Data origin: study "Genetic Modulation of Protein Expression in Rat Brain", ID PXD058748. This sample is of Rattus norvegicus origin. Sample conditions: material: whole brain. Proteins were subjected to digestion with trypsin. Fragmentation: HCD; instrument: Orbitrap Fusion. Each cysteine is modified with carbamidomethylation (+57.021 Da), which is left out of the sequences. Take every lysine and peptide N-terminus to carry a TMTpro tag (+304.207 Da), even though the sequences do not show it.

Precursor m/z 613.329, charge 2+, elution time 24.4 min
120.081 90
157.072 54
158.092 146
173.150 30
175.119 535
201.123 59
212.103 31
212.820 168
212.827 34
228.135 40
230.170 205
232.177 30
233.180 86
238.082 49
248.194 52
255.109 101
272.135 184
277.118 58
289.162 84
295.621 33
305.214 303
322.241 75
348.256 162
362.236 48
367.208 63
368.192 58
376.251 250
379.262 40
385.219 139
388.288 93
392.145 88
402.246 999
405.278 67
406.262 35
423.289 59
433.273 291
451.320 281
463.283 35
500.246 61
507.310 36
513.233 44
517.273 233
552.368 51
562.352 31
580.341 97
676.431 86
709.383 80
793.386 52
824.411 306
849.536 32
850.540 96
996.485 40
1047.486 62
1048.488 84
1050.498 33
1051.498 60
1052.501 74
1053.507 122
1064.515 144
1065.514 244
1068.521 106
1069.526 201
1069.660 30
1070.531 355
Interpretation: QFEDLNR
Confidence: 0.99
Modified residues: only the fixed ones
Molecular formula: C47[13C]7H85N13[15N]2O17
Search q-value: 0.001
Measured neutral mass: 1224.643 Da
Residues the ladder does not order: none
Peak assignments: Imm-F = 120.081 | y1-NH3 = 158.092 | y1 = 175.119 | LN internal = 228.135 | y2-NH3 = 272.135 | FE internal = 277.118 | y2 = 289.162 | whole tag = 305.214 | y3-NH3 = 385.219 | FED internal = 392.145 | y3 = 402.246 | a1 = 405.278 | b1 = 433.273 | y4-NH3 = 500.246 | y4 = 517.273 | b2 = 580.341 | b3 = 709.383 | y6 = 793.386 | b4 = 824.411